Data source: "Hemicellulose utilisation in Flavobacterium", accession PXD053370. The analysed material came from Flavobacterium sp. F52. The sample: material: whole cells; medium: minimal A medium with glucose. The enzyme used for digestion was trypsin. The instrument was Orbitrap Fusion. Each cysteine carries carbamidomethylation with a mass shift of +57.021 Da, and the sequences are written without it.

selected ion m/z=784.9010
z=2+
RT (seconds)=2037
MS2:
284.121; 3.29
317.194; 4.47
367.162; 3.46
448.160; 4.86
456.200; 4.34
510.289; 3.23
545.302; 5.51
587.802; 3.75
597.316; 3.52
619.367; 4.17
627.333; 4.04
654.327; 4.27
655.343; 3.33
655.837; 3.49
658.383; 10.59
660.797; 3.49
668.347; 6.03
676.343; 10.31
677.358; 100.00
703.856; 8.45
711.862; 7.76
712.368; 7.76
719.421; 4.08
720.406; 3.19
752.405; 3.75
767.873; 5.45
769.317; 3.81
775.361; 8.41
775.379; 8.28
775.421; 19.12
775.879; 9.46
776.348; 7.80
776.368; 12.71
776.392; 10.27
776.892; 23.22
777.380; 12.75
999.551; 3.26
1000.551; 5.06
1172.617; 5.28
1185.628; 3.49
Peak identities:
  284.121 internal PAD
  317.194 y_3
  367.162 b_4-NH3
  545.302 y_5
  658.383 y_6
  668.347 y_13-H2O^2
  677.358 y_13^2
  776.392 precursor-NH3^2
  999.551 y_9
  1185.628 y_11
Sequence: TNPADANNLIDIAAR [90%]
Cleavages seen: 6 of 14 | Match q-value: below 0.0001 | Precursor neutral mass: 1567.787 Da | Residues the ladder does not order: T1-N2, P3-A4, D5-A6, N7-L9, D11-I12, A13-R15